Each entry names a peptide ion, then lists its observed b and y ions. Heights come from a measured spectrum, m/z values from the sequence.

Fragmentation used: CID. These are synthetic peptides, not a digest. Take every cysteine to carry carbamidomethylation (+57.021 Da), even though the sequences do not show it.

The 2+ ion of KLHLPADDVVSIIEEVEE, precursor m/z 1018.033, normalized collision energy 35
879.985, 999 b16++
944.507, 887 b17++
1088.610, 390 b10
1288.726, 388 b12
830.451, 382 b15++
1401.810, 302 b13
989.541, 153 b9
765.930, 138 b14++
492.329, 128 b4
775.446, 120 b7
1543.737, 115 y14
1530.853, 111 b14
890.473, 94 b8
1175.642, 82 b11
701.409, 76 b13++
747.341, 72 y6
644.867, 63 b12++
1659.895, 56 b15
947.457, 51 y8
634.257, 51 y5
860.425, 24 y7
505.214, 24 y4
1656.821, 24 y15
1758.964, 22 b16
1793.880, 22 y16
544.809, 21 b10++
1260.621, 20 y11
897.444, 17 y16++
379.245, 16 b3
588.325, 16 b11++
660.419, 15 b6
1145.594, 14 y10
1046.525, 12 y9
376.171, 12 y3
589.382, 9 b5
495.274, 7 b9++
1446.685, 6 y13
1375.647, 4 y12
1906.964, 1 y17
1888.006, 1 b17

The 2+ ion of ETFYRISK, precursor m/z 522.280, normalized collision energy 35
457.758, 999 y7++
813.462, 869 y6
407.235, 756 y6++
897.446, 658 b7
666.393, 650 y5
503.330, 370 y4
810.414, 295 b6
234.145, 287 y2
697.330, 142 b5
347.229, 142 y3
231.098, 105 b2
333.700, 75 y5++
914.509, 45 y7
378.166, 29 b3
449.227, 28 b7++
147.113, 17 y1
405.711, 13 b6++
541.229, 6 b4
349.169, 4 b5++
252.169, 2 y4++

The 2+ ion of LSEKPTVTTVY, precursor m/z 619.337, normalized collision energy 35
528.800, 999 b10++
957.525, 422 b9
856.477, 421 b8
479.266, 358 b9++
458.261, 291 b4
755.430, 249 b7
1056.594, 221 b10
281.150, 154 y2
483.245, 128 y4
519.279, 102 y9++
582.313, 52 y5
382.197, 51 y3
182.081, 50 y1
780.414, 49 y7
201.123, 38 b2
330.166, 27 b3
908.509, 24 y8
1037.551, 23 y9
428.742, 22 b8++
656.361, 16 b6
454.758, 11 y8++
555.314, 8 b5
1124.583, 6 y10
328.684, 4 b6++
683.361, 2 y6

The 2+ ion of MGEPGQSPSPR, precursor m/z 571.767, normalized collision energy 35
825.421, 999 y8
413.214, 703 y8++
318.112, 319 b3
543.289, 234 y5
456.257, 155 y4
600.245, 110 b6
477.736, 84 y9++
189.069, 72 b2
687.277, 70 b7
728.369, 41 y7
1011.485, 39 y10
506.246, 24 y10++
671.347, 24 y6
272.148, 24 y5++
272.172, 24 y2
871.361, 16 b9
472.186, 14 b5
415.165, 13 b4
359.204, 12 y3
954.464, 8 y9
784.329, 5 b8
336.177, 3 y6++
364.688, 2 y7++
175.119, 2 y1
968.414, 1 b10

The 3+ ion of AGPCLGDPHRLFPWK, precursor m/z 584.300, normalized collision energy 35
540.809, 999 y8++
626.833, 685 y10++
811.917, 328 y13++
671.282, 280 b7
683.375, 278 y11++
499.233, 245 b5
763.390, 207 y12++
556.255, 101 b6
598.322, 75 y9++
333.192, 69 y2
768.334, 57 b8
386.149, 47 b4
430.245, 46 y3
661.327, 45 b12++
802.893, 43 b14++
840.427, 39 y14++
492.282, 39 y7++
709.854, 33 b13++
690.397, 30 y5
577.313, 29 y4
453.200, 26 b9++
423.753, 22 y6++
226.119, 19 b3
289.160, 6 y4++
905.393, 5 b9
983.557, 4 y7
846.498, 4 y6
1080.610, 2 y8
1321.647, 1 b12

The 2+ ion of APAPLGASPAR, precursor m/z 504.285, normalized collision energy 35
384.722, 999 y8++
768.436, 799 y8
420.240, 508 y9++
558.299, 413 y6
468.767, 236 y10++
839.473, 208 y9
240.134, 174 b3
671.383, 125 y7
169.097, 124 b2
430.241, 115 y4
450.271, 87 b5
343.209, 53 y3
578.330, 47 b7
665.362, 17 b8
336.195, 17 y7++
337.187, 15 b4
175.119, 12 y1
833.452, 11 b10
936.526, 8 y10
507.293, 3 b6
251.143, 2 y5++
762.414, 2 b9
501.278, 2 y5
246.156, 1 y2

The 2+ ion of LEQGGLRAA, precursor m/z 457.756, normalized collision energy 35
672.379, 999 y7
336.693, 716 y7++
544.320, 678 y6
413.233, 518 b8++
243.134, 500 b2
371.193, 246 b3
317.193, 218 y3
430.277, 182 y4
487.299, 160 y5
754.421, 115 b7
377.714, 91 b7++
428.214, 79 b4
401.214, 72 y8++
598.320, 64 b6
161.092, 55 y2
244.153, 53 y5++
801.421, 34 y8
485.235, 32 b5
825.458, 8 b8
272.664, 5 y6++

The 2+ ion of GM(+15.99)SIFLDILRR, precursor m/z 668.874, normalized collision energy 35
640.363, 999 y10++
557.388, 668 y4
1162.629, 107 b10
780.360, 101 b7
566.846, 79 y9++
523.329, 48 y8++
552.249, 39 b5
466.787, 36 y7++
785.499, 31 y6
932.568, 27 y7
444.304, 24 y3
672.415, 24 y5
292.096, 21 b3
405.180, 16 b4
893.444, 16 b8
205.064, 13 b2
331.220, 10 y2
393.253, 10 y6++
336.711, 10 y5++
1045.652, 5 y8
1006.528, 4 b9
1132.684, 3 y9

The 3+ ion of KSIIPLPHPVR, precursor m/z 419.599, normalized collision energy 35
564.848, 999 y10++
408.248, 857 y7++
303.180, 349 y5++
371.240, 344 y3
815.489, 331 y7
605.352, 261 y5
464.790, 258 y8++
443.779, 150 b8++
652.439, 146 b6
521.332, 122 y9++
508.299, 76 y4
442.302, 66 b4
539.355, 52 b5
270.181, 39 b5++
749.492, 25 b7
254.653, 20 y4++
175.119, 16 y1
375.250, 16 b7++
216.134, 15 b2
359.722, 13 y6++
718.436, 12 y6
928.573, 10 y8
492.305, 9 b9++
326.723, 8 b6++
186.124, 7 y3++
329.218, 5 b3
274.187, 2 y2
886.551, 2 b8

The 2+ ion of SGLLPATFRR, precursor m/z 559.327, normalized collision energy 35
374.217, 999 y6++
747.426, 981 y6
258.145, 634 b3
430.759, 317 y7++
943.536, 293 b9
175.119, 145 y1
487.301, 109 y8++
371.229, 81 b4
650.373, 73 y5
579.336, 61 y4
478.288, 59 y3
515.811, 46 y9++
860.510, 38 y7
539.319, 28 b6
331.220, 23 y2
468.282, 19 b5
640.366, 14 b7
787.435, 12 b8
325.690, 12 y5++
472.272, 8 b9++
973.594, 2 y8
1030.616, 1 y9

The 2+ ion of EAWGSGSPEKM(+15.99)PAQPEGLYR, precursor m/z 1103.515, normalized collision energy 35
1030.532, 999 y9
734.383, 803 y6
1531.757, 281 y13
1177.567, 268 y10
508.288, 210 y4
1003.475, 204 y18++
1305.662, 165 y11
1472.647, 162 b14
862.442, 129 y7
910.436, 128 y17++
1029.464, 101 b10
1176.499, 97 b11
901.369, 91 b9
1698.743, 70 b16
881.925, 67 y16++
766.382, 64 y13++
838.409, 61 y15++
675.273, 58 b7
1344.589, 38 b13
1675.811, 31 y15
1434.705, 23 y12
933.479, 23 y8
1273.552, 18 b12
515.235, 17 b10++
653.335, 16 y11++
338.182, 16 y2
1618.789, 16 y14
1868.848, 16 b18
637.280, 14 b12++
637.330, 14 y5
531.220, 14 b5
1755.764, 13 b17
1819.864, 11 y17
1016.459, 10 b19++
444.188, 9 b4
1762.843, 9 y16
588.241, 9 b6
588.753, 9 b11++
451.266, 9 y3
772.326, 8 b8
809.898, 6 y14++
589.287, 5 y10++
387.166, 2 b3
785.354, 2 b15++

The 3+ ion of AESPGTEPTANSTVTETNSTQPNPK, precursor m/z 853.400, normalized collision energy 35
455.261, 999 y4
672.284, 674 b7
885.442, 337 y8
752.368, 311 y14++
1136.040, 259 y22++
684.367, 249 y6
1342.612, 246 b14
771.400, 233 y7
986.490, 232 y9
809.389, 226 y15++
583.320, 175 y5
1216.580, 157 y11
1008.479, 139 y19++
844.908, 126 y16++
941.421, 111 b10
1055.464, 99 b11
543.241, 95 b6
1572.702, 90 b16
608.794, 77 y11++
1443.660, 74 b15
1115.533, 70 y10
1243.544, 68 b13
288.119, 63 b3
1142.496, 58 b12
769.336, 57 b8
658.328, 47 y12++
870.384, 47 b9
244.166, 46 y2
358.208, 35 y3
1179.556, 34 y23++
1315.649, 30 y12
558.270, 27 y10++
1673.750, 26 b17
493.749, 25 y9++
385.172, 23 b4
386.203, 21 y7++
442.193, 14 b5
1416.697, 14 y13
443.225, 8 y8++
292.164, 6 y5++
1787.793, 5 b18
1789.856, 4 y17
1617.771, 4 y15
1688.809, 3 y16

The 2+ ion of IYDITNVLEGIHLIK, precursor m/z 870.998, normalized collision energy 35
922.572, 999 y8
1236.731, 578 y11
680.445, 472 y6
809.488, 433 y7
510.340, 425 y4
1135.683, 399 y10
819.425, 295 b7
1021.640, 274 y9
392.182, 260 b3
732.925, 182 y13++
1594.884, 165 b14
1231.657, 133 b11
1481.800, 130 b13
511.324, 121 y9++
1118.573, 117 b10
1368.716, 114 b12
1464.842, 112 y13
675.411, 109 y12++
1061.551, 102 b9
932.509, 91 b8
373.281, 90 y3
814.456, 75 y14++
741.404, 68 b13++
623.424, 67 y5
1349.815, 64 y12
618.869, 62 y11++
720.356, 51 b6
606.313, 43 b5
505.266, 41 b4
277.155, 31 b2
260.197, 28 y2
797.946, 14 b14++
568.345, 12 y10++
405.248, 3 y7++
1627.905, 3 y14